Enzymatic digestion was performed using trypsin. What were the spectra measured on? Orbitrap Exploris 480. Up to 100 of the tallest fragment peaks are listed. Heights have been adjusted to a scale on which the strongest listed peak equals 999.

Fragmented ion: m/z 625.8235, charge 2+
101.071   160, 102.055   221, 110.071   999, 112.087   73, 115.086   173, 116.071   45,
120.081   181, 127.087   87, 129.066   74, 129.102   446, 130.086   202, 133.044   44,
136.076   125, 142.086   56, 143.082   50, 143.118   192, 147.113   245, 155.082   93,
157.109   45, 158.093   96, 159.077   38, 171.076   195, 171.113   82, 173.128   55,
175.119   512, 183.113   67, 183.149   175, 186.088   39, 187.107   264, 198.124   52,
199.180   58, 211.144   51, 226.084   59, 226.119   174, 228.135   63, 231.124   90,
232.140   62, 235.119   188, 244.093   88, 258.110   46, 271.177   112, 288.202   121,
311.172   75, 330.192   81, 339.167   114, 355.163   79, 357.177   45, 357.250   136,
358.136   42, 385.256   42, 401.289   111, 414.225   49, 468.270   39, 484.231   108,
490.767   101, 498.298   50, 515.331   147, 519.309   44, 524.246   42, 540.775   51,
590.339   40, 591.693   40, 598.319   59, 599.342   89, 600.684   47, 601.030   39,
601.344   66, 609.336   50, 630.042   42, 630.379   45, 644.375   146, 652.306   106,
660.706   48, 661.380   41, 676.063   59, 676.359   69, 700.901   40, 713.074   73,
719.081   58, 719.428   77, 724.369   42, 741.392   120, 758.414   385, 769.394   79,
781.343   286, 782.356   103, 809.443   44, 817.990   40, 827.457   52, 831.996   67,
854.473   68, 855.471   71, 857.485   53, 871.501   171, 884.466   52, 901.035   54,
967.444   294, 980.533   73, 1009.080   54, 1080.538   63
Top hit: GLIK[Carboxymethyl]EQYEGR
Probability correct: 0.75
Precursor neutral mass: 1249.632 Da
Annotated peaks: immonium Q (101.071), immonium E (102.055), immonium R-17 (112.087), immonium Y (136.076), a2 (143.118), y1-18 (157.109), y1-17 (158.093), b2 (171.113), y1 (175.119), y2 (232.140), y7^2+ (484.231), y4 (524.246), y8^2+ (540.775), b5 (599.342), y5 (652.306), y6 (781.343), y7 (967.444), y8 (1080.538)